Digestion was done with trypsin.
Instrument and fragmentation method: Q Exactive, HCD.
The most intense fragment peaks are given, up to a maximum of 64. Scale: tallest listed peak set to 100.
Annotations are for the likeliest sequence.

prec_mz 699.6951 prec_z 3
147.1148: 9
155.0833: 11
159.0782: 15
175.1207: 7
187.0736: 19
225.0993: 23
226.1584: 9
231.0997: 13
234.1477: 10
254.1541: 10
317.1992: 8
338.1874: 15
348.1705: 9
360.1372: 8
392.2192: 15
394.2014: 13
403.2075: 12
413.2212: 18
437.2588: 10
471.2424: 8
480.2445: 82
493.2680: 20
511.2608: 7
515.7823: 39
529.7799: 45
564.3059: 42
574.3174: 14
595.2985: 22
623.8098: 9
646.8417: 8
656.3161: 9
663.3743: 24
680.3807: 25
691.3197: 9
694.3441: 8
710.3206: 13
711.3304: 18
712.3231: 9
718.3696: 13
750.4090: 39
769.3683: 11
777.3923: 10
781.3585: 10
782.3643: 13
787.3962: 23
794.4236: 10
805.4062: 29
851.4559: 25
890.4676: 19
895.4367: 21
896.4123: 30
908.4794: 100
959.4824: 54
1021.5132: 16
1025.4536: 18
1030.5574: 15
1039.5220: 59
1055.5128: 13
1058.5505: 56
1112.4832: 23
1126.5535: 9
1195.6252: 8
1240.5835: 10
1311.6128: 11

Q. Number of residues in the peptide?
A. Length: 22 residues.

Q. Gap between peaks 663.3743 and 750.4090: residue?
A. The step is 87.0347; serine (S) has residue mass 87.0320 and matches it.

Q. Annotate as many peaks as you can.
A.
  147.1148 y1 +K
  234.1477 y2 +S
  392.2192 y4 +SA
  493.2680 y5 +T
  564.3059 y6 +A
  663.3743 y7 +V
  750.4090 y8 +S
  851.4559 y9 +T
  908.4794 y10 +G
  1039.5220 y11 +M
  646.8417 y14 2+ +PGV
  225.0993 b2 +SH
  338.1874 b3 +L
  437.2588 b4 +V
  574.3174 b5 +H
  718.3696 b7 +GS
  805.4062 b8 +S
  403.2075 b8 2+
  959.4824 b10 +PG
  480.2445 b10 2+
  1058.5505 b11 +V
  529.7799 b11 2+
  595.2985 b12 2+ +M
  623.8098 b13 2+ +G
  890.4676 y10-H2O
  1021.5132 y11-H2O
  511.2608 y11-H2O 2+
  787.3962 b8-H2O
  394.2014 b8-H2O 2+
  471.2424 b10-H2O 2+
  1030.5574 a11
  155.0833 PG internal
  159.0782 GT internal
  254.1541 PGV internal

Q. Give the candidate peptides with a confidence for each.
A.
#1 SHLVHGSSPGVMGTSVATSASK: 0.99

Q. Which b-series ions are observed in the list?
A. b2, b3, b4, b5, b7, b8, b10, b11, b12 and b13.